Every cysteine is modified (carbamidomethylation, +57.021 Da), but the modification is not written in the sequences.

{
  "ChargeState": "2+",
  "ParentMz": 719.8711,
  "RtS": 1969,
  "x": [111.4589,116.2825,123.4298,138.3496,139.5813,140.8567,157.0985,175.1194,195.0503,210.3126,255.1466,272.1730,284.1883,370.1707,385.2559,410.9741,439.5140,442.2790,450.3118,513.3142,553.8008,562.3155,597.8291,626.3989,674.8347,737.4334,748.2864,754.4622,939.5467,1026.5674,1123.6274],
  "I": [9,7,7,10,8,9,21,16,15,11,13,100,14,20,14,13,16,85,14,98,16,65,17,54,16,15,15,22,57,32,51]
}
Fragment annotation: 175.12 y_1; 255.15 y_2-NH3; 272.17 y_2; 370.17 int. PSGQ; 385.26 y_3; 442.28 y_4; 513.31 y_5; 553.80 y_11-NH3²⁺; 562.32 y_11²⁺; 597.83 y_12²⁺; 626.40 y_6; 737.43 y_7-NH3; 754.46 y_7; 939.55 y_9; 1026.57 y_10; 1123.63 y_11
Sequence: Q[+0.9840]DAPSGQQLAGLPR
Reliability: secure
Elemental formula: C60H99N19O22 | Precursor error: +4.5 ppm | Backbone bonds with an ion: 11 of 13 | Species: Homo sapiens | Residues whose order the peaks leave open: Q1-D2, G6-Q7

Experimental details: Origin (species): Homo sapiens. The fragmentation method was HCD.